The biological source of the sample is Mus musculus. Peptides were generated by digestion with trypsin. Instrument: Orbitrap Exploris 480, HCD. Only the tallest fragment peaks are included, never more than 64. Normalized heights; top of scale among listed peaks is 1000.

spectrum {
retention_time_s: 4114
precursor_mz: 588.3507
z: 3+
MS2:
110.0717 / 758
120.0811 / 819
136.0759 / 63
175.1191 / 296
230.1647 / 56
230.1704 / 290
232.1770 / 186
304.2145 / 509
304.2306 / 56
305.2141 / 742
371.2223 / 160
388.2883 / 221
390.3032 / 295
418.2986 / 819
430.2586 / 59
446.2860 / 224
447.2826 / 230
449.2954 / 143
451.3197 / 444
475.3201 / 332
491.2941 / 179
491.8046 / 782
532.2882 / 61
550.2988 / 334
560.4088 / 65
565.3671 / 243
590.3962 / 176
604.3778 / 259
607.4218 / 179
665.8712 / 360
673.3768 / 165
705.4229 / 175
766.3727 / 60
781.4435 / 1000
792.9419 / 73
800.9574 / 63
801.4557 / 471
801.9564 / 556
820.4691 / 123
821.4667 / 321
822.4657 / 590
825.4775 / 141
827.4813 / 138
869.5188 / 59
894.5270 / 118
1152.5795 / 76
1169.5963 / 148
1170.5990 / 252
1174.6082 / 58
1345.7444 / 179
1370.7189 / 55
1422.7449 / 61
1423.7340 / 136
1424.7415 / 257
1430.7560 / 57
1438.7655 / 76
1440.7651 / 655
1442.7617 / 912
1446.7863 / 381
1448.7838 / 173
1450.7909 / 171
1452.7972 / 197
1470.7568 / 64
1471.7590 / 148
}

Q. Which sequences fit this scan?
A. [+304.2071]-LFTDLFDRK[+304.2071] (confident)

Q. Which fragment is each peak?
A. 451.3197 y1 | 607.4218 y2 | 304.2145 y2^2 | 869.5188 y4 | 491.8046 y5^2 | 1345.7444 y8 | 673.3768 y8^2 | 418.2986 b1 | 565.3671 b2 | 781.4435 b4 | 894.5270 b5 | 590.3962 y2-NH3 | 705.4229 y3-NH3 | 390.3032 a1 | 532.2882 int(LFDR) | 120.0811 immonium F | 305.2141 cleaved tag

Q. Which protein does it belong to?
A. Casein kinase I isoform gamma-3 (Csnk1g3, Q8C4X2), residues 308 to 316.

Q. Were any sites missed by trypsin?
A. 1, on the C-terminal side of R8.

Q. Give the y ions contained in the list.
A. y1, y2, y4, y5 and y8.